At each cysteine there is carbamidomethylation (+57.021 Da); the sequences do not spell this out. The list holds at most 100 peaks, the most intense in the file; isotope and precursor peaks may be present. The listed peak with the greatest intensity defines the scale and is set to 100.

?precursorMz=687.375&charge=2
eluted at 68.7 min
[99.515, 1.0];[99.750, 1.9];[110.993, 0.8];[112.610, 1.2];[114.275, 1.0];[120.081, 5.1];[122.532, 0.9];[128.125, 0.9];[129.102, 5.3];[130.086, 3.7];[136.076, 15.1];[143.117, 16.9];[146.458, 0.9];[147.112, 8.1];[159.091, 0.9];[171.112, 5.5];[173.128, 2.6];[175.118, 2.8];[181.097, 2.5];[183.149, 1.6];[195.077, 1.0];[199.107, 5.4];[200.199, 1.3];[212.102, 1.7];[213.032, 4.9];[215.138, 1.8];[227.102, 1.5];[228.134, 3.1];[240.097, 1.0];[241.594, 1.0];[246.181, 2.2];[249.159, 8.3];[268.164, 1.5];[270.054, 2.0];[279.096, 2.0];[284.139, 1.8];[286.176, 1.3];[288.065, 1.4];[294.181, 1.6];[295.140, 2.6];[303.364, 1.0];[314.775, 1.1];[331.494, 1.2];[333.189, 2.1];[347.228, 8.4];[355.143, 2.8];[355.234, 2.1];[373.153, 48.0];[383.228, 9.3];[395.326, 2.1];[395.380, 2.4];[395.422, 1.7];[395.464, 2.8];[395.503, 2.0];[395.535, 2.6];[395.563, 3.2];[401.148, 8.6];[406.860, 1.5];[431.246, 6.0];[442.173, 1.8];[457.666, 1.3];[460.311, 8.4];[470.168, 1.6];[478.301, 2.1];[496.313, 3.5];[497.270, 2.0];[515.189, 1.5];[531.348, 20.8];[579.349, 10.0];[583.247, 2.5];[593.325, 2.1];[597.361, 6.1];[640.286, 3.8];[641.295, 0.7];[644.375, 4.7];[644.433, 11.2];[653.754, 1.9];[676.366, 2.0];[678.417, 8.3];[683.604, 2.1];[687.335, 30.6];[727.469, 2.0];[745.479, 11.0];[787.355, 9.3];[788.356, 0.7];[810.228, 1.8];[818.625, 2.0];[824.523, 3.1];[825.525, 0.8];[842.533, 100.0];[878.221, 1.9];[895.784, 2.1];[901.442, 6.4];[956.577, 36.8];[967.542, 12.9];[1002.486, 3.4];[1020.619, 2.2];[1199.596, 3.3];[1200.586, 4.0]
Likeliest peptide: CSGINPTIALTVK (99%)
PTMs: only the fixed ones; Formula: C59H104N16O19S; Monoisotopic mass: 1372.7384 Da; Share of listed intensity explained: 50%; Cleavages seen: 9 of 12; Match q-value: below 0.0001; Precursor neutral mass: 1372.735 Da
Assigned peaks: 147.112 y1 | 246.181 y2 | 347.228 y3 | 460.311 y4 | 531.348 y5 | 644.433 y6 | 745.479 y7 | 842.533 y8 | 956.577 y9 | 129.102 y1-H2O | 130.086 y1-NH3 | 727.469 y7-H2O | 824.523 y8-H2O | 515.189 b5-NH3 | 143.117 internal GI-CO | 171.112 internal GI | 181.097 internal PT-H2O | 199.107 internal PT | 212.102 internal NP | 215.138 internal TI | 228.134 internal IN | 268.164 internal TIA-H2O | 286.176 internal TIA | 383.228 internal PTIA | 496.313 internal PTIAL | 597.361 internal PTIALT | 825.525 y8-H2O 13C

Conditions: Taxon: Schistosoma mansoni. Sample details: material: esophageal fragment of adult worm; time: adult, 45 days after mouse infection. Digested with trypsin. Measured on Q Exactive HF.